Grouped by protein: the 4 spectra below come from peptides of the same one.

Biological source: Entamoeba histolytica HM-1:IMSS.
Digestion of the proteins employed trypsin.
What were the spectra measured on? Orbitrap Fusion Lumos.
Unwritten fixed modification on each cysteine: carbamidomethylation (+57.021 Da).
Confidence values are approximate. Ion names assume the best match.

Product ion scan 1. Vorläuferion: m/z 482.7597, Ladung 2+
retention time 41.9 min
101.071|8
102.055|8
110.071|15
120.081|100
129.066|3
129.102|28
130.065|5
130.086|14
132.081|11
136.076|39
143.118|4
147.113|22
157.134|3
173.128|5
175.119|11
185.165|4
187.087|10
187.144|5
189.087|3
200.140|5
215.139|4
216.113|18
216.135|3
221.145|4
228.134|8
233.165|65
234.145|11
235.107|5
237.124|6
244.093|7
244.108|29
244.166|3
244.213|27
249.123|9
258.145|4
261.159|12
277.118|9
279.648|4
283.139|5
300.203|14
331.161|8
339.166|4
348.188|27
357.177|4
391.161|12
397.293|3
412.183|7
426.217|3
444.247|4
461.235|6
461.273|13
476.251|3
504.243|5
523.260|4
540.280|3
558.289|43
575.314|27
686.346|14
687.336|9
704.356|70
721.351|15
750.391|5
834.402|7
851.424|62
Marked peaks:
- y1 +K, 147.113
- y2 +S, 234.145
- y3 +N, 348.188
- y4 +L, 461.273
- y5 +N, 575.314
- y6 +E, 704.356
- y7 +F, 851.424
- y7^2, 426.217
- b2 +IF, 261.159
- b4 +EN, 504.243
- y1-H2O, 129.102
- y1-NH3, 130.086
- y2-H2O, 216.135
- y3-NH3, 331.161
- y4-NH3, 444.247
- y5-NH3, 558.289
- y5-NH3^2, 279.648
- y6-H2O, 686.346
- y6-NH3, 687.336
- y7-NH3, 834.402
- a2, 233.165
- a4, 476.251
- int. NL-CO, 200.140
- int. NL, 228.134
- int. EN, 244.093
- int. FE-CO, 249.123
- int. FE, 277.118
- int. ENL-H2O, 339.166
- int. ENL, 357.177
- int. FEN, 391.161
- imm E, 102.055
- imm F, 120.081
What it could be:
- IFENLNSK - 0.99

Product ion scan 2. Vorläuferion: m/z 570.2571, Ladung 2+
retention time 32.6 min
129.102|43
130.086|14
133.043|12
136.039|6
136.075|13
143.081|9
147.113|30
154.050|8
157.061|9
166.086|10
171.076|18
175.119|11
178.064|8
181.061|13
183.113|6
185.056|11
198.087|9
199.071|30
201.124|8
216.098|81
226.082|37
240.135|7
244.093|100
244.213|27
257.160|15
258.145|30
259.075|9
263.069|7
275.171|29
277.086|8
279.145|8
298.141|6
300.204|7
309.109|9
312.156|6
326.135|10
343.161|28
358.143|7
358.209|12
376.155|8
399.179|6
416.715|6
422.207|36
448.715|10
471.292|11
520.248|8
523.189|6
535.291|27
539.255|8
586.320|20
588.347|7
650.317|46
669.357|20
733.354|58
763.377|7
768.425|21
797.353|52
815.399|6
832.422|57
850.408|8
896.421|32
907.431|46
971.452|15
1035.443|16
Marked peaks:
- y1 +K, 147.113
- y2 +Q, 275.171
- y3 +M[Oxidation], 422.207
- y4 +L, 535.291
- y5 +D, 650.317
- y6 +M[Oxidation], 797.353
- y6^2, 399.179
- y7 +V, 896.421
- y7^2, 448.715
- b2 +NE, 244.093
- b3 +V, 343.161
- y1-H2O, 129.102
- y1-NH3, 130.086
- y2-H2O, 257.160
- y2-NH3, 258.145
- y3-CH4SO, 358.209
- y4-CH4SO, 471.292
- y5-CH4SO, 586.320
- y6-CH4SO, 733.354
- y7-CH4SO, 832.422
- y7-CH4SO^2, 416.715
- b2-H2O, 226.082
- b3-NH3, 326.135
- a2, 216.098
- int. M[Oxidation]D, 263.069
- int. EVM[Oxidation]-H2O, 358.143
- int. EVM[Oxidation], 376.155
- int. M[Oxidation]DLM[Oxidation], 523.189
What it could be:
- NEVM[Oxidation]DLM[Oxidation]QK - 0.99

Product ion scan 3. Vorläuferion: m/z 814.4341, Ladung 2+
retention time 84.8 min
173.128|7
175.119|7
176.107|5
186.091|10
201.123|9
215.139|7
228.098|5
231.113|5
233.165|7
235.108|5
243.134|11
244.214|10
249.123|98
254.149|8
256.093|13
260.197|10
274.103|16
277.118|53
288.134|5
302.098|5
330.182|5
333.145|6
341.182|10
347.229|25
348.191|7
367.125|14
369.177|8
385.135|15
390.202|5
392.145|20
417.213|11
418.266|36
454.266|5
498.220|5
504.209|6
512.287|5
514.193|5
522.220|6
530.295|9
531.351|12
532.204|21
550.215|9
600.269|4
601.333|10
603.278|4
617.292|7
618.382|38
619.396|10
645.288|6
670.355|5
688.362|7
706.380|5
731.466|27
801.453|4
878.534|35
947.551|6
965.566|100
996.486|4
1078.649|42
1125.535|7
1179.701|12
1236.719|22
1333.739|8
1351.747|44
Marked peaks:
- y2 +LK, 260.197
- y3 +S, 347.229
- y4 +A, 418.266
- y5 +I, 531.351
- y6 +S, 618.382
- y7 +L, 731.466
- y8 +F, 878.534
- y9 +S, 965.566
- y10 +I, 1078.649
- y11 +T, 1179.701
- y12 +G, 1236.719
- y13 +D, 1351.747
- b2 +FE, 277.118
- b3 +D, 392.145
- b5 +GT, 550.215
- y9-H2O, 947.551
- y13-H2O, 1333.739
- b5-H2O, 532.204
- b6-H2O, 645.288
- a2, 249.123
- a5, 522.220
- int. IS-CO, 173.128
- int. IS, 201.123
- int. TI, 215.139
- int. SF, 235.108
- int. DGT-H2O, 256.093
- int. DGT, 274.103
- int. EDG, 302.098
- int. ISF-H2O, 330.182
- int. ISF, 348.191
What it could be:
- FEDGTISFLSIASLK - 0.99

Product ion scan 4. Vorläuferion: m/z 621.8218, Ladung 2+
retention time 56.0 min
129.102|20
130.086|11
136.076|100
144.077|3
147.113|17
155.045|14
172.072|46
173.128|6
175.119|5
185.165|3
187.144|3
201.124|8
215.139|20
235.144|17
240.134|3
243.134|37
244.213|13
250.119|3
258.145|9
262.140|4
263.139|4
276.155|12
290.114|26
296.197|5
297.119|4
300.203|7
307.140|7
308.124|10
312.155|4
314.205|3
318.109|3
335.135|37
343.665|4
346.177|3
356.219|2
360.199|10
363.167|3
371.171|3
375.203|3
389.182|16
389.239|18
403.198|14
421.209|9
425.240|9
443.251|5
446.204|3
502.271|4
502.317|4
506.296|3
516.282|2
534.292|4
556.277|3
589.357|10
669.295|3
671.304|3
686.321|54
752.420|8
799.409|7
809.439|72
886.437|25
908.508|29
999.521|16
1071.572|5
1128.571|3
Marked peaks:
- y1 +K, 147.113
- y2 +E, 276.155
- y3 +I, 389.239
- y5 +SI, 589.357
- y6 +Y, 752.420
- y7 +G, 809.439
- y8 +V, 908.508
- y9 +Y, 1071.572
- b2 +GN, 172.072
- b3 +Y, 335.135
- y1-H2O, 129.102
- y1-NH3, 130.086
- y2-H2O, 258.145
- b2-NH3, 155.045
- b3-NH3, 318.109
- a2, 144.077
- a3, 307.140
- int. SI-CO, 173.128
- int. SI, 201.124
- int. IE-CO, 215.139
- int. YV-CO, 235.144
- int. IE, 243.134
- int. YV, 263.139
- int. GYS-H2O, 290.114
- int. SII-H2O, 296.197
- int. GYS, 308.124
- int. SII, 314.205
- int. IIE, 356.219
- int. GYSI, 421.209
- int. SIIE, 443.251
- imm Y, 136.076
What it could be:
- GNYVGYSIIEK - 0.99

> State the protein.
Molybdenum cofactor sulfurase putative (EHI_194600, C4LZX1).

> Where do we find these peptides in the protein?
IFENLNSK (105-112), NEVMDLMQK (322-330), FEDGTISFLSIASLK (358-372), GNYVGYSIIEK (440-450).

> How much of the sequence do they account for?
43 of 532 amino acid residues (8%).